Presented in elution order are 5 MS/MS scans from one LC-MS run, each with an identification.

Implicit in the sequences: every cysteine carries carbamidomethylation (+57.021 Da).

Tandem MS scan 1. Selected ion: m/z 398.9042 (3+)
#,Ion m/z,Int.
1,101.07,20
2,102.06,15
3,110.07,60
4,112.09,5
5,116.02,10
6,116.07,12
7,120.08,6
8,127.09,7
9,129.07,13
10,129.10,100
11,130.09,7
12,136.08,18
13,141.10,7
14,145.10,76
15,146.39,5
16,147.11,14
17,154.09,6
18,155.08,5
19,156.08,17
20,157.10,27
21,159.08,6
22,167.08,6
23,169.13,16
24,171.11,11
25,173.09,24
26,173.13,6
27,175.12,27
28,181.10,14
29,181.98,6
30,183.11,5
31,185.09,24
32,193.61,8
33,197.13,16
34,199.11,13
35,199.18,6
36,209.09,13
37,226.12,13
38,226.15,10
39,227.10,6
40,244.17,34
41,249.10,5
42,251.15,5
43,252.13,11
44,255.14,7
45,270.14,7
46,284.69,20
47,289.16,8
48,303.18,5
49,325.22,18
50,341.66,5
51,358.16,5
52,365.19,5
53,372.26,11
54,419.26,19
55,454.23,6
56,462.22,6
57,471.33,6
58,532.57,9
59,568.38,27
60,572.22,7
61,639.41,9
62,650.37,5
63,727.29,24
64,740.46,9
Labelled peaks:
y1-H2O: 129.10
y1-NH3: 130.09
a2: 145.10
y1: 147.11
b2-H2O: 155.08
b2: 173.09
y2-H2O: 226.15
y2: 244.17
b3-H2O: 252.13
b3: 270.14
y5^2: 284.69
internal PVK: 325.22
y3: 372.26
y8^2: 419.26
b5: 454.23
y4: 471.33
y5: 568.38
y6: 639.41
y7: 740.46
Matches:
- TAPSPTAPVKPK isolated at M+1 | high

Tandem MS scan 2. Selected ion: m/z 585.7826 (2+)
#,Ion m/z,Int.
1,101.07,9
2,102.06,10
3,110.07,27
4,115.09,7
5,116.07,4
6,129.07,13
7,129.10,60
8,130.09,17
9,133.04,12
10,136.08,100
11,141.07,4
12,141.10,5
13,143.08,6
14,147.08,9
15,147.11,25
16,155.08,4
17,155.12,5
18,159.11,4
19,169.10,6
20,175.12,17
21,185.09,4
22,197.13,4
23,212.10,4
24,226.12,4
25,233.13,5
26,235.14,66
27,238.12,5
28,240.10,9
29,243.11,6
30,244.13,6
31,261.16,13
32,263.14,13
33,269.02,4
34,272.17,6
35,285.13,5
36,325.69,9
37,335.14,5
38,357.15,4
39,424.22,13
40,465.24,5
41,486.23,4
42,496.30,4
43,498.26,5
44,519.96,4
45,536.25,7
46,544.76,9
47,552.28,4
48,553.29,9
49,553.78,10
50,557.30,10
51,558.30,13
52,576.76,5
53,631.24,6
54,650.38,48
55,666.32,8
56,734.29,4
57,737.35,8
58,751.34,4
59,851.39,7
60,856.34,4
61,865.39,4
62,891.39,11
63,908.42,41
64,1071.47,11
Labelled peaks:
imm(Q): 101.07
y1-H2O: 129.10
y1-NH3: 130.09
imm(Y): 136.08
y1: 147.11
a2: 235.14
internal NQ: 243.11
y2-NH3: 244.13
y2: 261.16
b2: 263.14
internal YGN: 335.14
internal GNAN: 357.15
y3: 424.22
y9^2: 536.25
y4: 552.28
y5: 666.32
y6: 737.35
y7: 851.39
y8-NH3: 891.39
y8: 908.42
Matches:
- VYGNANQYNK | high

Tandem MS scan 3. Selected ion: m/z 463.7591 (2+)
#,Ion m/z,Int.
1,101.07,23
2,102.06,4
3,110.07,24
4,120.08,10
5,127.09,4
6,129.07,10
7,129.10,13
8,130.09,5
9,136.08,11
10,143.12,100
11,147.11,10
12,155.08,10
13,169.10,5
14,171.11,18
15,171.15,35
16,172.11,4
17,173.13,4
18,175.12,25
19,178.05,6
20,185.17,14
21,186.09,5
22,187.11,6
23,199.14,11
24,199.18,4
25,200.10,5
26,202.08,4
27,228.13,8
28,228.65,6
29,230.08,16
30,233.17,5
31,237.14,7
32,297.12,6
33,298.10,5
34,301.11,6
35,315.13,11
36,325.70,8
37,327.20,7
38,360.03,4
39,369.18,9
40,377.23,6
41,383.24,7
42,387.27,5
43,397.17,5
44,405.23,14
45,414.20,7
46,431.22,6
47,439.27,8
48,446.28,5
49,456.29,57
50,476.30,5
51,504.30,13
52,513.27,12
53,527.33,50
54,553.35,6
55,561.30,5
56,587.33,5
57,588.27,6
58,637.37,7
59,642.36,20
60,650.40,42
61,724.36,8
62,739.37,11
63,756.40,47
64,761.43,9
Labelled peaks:
a2: 143.12
internal AP: 169.10
b2: 171.11
y1: 175.12
internal ND-CO: 202.08
internal IN: 228.13
y4^2: 228.65
internal ND: 230.08
internal NDA: 301.11
internal INDA: 414.20
y4-NH3: 439.27
y4: 456.29
y5: 527.33
y6: 642.36
y7-NH3: 739.37
y7: 756.40
Matches:
- GINDAPALR | high

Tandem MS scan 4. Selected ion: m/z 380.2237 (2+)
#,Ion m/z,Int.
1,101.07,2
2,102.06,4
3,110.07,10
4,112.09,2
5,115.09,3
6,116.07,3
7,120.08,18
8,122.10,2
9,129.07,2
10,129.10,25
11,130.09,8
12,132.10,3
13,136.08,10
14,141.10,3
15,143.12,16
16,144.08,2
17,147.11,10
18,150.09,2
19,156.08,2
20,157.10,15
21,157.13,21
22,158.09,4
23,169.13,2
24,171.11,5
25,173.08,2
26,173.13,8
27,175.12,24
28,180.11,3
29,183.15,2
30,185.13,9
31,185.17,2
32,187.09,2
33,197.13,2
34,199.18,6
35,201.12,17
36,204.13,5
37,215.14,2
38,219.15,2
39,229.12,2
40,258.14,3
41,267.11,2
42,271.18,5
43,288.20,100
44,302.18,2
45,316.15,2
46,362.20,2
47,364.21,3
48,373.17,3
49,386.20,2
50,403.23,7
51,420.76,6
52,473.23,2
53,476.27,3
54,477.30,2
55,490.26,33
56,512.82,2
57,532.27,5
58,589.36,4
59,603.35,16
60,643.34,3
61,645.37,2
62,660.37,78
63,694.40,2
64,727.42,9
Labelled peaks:
imm(R-NH3): 112.09
a2: 129.10
internal GI-CO: 143.12
b2: 157.10
y1-NH3: 158.09
internal GI: 171.11
internal IS-CO: 173.13
y1: 175.12
internal IS: 201.12
internal DI: 229.12
internal GIS: 258.14
y2-NH3: 271.18
y2: 288.20
y5^2: 302.18
internal ISD: 316.15
internal GISD: 373.17
y3-NH3: 386.20
y3: 403.23
y4-NH3: 473.23
y4: 490.26
y5: 603.35
y6-NH3: 643.34
y6: 660.37
Matches:
- VGISDIR | high

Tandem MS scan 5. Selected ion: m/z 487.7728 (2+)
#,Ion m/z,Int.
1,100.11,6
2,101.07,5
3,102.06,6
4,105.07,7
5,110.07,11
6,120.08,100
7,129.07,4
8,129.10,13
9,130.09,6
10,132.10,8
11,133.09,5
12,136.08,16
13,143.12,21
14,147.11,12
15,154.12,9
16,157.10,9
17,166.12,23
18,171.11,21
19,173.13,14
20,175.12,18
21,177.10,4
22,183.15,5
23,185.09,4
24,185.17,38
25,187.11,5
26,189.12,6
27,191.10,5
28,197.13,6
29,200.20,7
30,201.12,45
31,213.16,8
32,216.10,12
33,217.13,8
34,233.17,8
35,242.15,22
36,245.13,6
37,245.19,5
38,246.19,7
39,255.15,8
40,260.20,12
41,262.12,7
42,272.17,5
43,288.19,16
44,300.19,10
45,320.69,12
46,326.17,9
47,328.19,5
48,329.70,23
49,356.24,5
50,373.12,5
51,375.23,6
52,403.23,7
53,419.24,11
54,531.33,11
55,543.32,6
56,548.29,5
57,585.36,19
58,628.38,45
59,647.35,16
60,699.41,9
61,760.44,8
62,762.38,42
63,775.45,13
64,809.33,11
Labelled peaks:
imm(E): 102.06
imm(F): 120.08
y1: 175.12
a2: 185.17
b2: 213.16
y2-NH3: 255.15
y2: 272.17
a3: 300.19
b3: 328.19
y3: 419.24
y4: 548.29
y5: 647.35
y6: 762.38
Matches:
- VIDVEFPR | high

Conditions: Cleavage enzyme: trypsin. Peptides were fragmented with HCD and the spectra were recorded on Q Exactive.